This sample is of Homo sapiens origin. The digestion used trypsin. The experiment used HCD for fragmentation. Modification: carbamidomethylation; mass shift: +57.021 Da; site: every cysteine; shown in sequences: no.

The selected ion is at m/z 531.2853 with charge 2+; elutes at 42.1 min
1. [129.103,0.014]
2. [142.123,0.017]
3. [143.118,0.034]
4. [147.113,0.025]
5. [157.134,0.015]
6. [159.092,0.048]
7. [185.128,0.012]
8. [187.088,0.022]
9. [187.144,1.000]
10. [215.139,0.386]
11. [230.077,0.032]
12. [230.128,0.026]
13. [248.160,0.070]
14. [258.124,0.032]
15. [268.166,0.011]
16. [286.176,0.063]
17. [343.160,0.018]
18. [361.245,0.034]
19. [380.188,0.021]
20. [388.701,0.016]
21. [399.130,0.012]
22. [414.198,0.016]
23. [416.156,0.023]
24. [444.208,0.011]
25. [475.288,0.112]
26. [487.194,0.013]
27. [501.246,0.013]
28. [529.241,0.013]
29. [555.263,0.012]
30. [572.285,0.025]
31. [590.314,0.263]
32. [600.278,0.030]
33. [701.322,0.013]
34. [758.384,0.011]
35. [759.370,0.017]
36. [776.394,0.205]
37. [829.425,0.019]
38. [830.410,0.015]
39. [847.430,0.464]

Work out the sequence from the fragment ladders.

Precursor at m/z 531.2853 and 2+, hence neutral mass 1060.556 Da.

The y ladder begins at 19.018 (water plus a proton) and is read from the C-terminus:
y1 147.113: +128.095 = K
y2 248.160: +101.047 = T
y3 361.245: +113.085 = L/I
y4 475.288: +114.043 = N
y5 590.314: +115.026 = a mass that would fit D
y6 776.394: +186.080 = W
y7 847.430: +71.036 = A
The gap from the last y ion to the whole peptide (MH+) is 214.13, which corresponds to a gap that fits L/I + T (order open)

b ladder from the N-terminus, baseline proton = 1.007:
b2 215.139: +214.132 = a gap that fits L/I + T (order open)
b3 286.176: +71.037 = A
b ion 701.322: +415.146 = a gap, not read here
Beyond the last b ion, up to the whole peptide (MH+, less water): 342.23 = a gap, not read here

Together the steps give [gap 214.132]AW[gap 115.026]NLTK, with each open stretch written as its mass. Any L could be I.

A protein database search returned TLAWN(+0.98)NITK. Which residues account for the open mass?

214.132 Da is TL, whose residues add up to 214.132.
115.026 Da is N(+0.98), whose residues add up to 115.027.
Peptide mass: 1060.555 Da (calculated).

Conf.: fairly high
Next best: TLAWNN(+0.98)ITK - very low
Identified fragments (best match): 147.11 y1 +K, 248.16 y2 +T, 361.25 y3 +I, 475.29 y4 +N, 590.31 y5 +N(+0.98), 776.39 y6 +W, 388.70 y6++, 847.43 y7 +A, 215.14 b2 +TL, 286.18 b3 +A, 701.32 b6 +WN(+0.98)N, 129.10 y1-H2O, 758.38 y6-H2O, 759.37 y6-NH3, 380.19 y6-NH3++, 829.43 y7-H2O, 830.41 y7-NH3, 268.17 b3-H2O, 187.14 a2, 157.13 LA-CO internal, 185.13 LA internal, 230.08 N(+0.98)N internal, 230.13 AW-CO internal, 258.12 AW internal, 343.16 N(+0.98)NI internal, 416.16 WN(+0.98)N internal, 444.21 N(+0.98)NIT internal, 487.19 AWN(+0.98)N internal, 529.24 WN(+0.98)NI internal, 159.09 immonium W